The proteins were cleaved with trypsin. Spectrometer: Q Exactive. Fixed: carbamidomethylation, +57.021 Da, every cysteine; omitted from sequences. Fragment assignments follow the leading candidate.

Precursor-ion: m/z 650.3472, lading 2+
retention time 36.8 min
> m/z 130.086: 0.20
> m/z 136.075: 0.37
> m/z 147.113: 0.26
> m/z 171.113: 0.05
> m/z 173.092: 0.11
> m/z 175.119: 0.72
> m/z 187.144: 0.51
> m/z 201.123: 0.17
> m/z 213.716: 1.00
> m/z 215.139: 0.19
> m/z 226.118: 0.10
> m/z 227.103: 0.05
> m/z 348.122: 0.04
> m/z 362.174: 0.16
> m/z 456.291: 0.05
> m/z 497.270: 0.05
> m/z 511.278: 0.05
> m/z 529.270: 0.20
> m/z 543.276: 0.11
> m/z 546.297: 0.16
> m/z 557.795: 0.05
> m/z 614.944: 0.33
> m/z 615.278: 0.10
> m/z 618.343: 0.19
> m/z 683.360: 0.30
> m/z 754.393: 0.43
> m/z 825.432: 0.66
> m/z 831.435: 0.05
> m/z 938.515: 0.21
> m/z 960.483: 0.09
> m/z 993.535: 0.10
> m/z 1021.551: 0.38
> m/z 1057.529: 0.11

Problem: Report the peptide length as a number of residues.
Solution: Its length is 12 residues.

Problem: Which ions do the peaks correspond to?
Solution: y1+ +R (175.119); y6+ (683.360); y8+ +AA (825.432); y9+ +I (938.515); y10++ +M(+15.99) (543.276); b2+ +TI (215.139); b3+ +M(+15.99) (362.174); b5+ +IA (546.297); b7+ +AH (754.393); y5-NH3+ (529.270); y10-CH4SO+ (1021.551); y10-CH4SO++ (511.278); a2+ (187.144); parent-CH4SO++ (618.343); int SL (201.123)

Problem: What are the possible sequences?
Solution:
- TIM(+15.99)IAAHGNSLR (very strong)

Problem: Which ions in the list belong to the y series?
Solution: y1, y6, y8, y9 and y10.

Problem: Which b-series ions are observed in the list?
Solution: b2, b3, b5 and b7.

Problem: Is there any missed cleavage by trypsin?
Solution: Zero.

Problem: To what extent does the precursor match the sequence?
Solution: The theoretical value, m/z 650.3455, yields a relative error of +2.6 ppm.